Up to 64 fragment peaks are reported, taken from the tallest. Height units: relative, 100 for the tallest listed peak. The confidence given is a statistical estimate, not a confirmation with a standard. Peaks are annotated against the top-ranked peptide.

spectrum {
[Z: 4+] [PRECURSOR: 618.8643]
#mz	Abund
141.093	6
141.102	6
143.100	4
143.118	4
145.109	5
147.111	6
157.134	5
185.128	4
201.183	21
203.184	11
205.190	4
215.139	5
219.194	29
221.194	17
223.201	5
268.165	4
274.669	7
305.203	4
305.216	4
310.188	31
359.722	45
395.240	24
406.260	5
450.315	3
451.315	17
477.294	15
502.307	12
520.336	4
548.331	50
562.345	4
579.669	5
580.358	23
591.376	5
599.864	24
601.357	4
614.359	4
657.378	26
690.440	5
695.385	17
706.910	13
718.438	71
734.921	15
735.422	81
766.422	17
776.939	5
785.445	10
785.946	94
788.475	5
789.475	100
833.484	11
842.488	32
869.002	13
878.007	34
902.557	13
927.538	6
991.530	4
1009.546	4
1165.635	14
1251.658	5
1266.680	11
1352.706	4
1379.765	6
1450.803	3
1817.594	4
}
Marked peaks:
mz,ion
451.315,y1 +K[+304.2054]
580.358,y2 +E
695.385,y3 +D
766.422,y4 +A
599.864,y5++ +K[+304.2054]
657.378,y6++ +D
706.910,y7++ +V
735.422,y8++ +G
785.946,y9++ +T
842.488,y10++ +L
878.007,y11++ +A
927.538,y12++ +V
406.260,b1 +[+304.2054]-T
477.294,b2 +A
548.331,b3 +A
718.438,b5 +AV
789.475,b6 +A
902.557,b7 +L
562.345,y2-H2O
776.939,y9-H2O++
833.484,y10-H2O++
869.002,y11-H2O++
601.357,b4-H2O
520.336,a3
690.440,a5
614.359,precursor-H2O++++
157.134,AL-CO internal
185.128,AL internal
215.139,LT internal
305.216,cleaved tag
Peptide call: [+304.2054]-TAAAVALTGVDK[+304.2054]ADEK[+304.2054]
Match confidence: confident
PTMs: an iTRAQ 8-plex tag on the N-terminus, an iTRAQ 8-plex tag on K12 and an iTRAQ 8-plex tag on K16; Chemical formula: C87[13C]21H186N27[15N]3O34; Calculated monoisotopic mass: 2471.4363 Da; Precursor mass error: -3.3 ppm; Backbone bonds with an ion: 15 of 15; Neutral mass: 2471.428 Da; Order taken from the database: none

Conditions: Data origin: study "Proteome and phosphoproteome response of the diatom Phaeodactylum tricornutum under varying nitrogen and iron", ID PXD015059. The sample analysed here came from Phaeodactylum tricornutum. The sample: material: cells; fraction: fraction 1. Measured on LTQ Orbitrap Velos.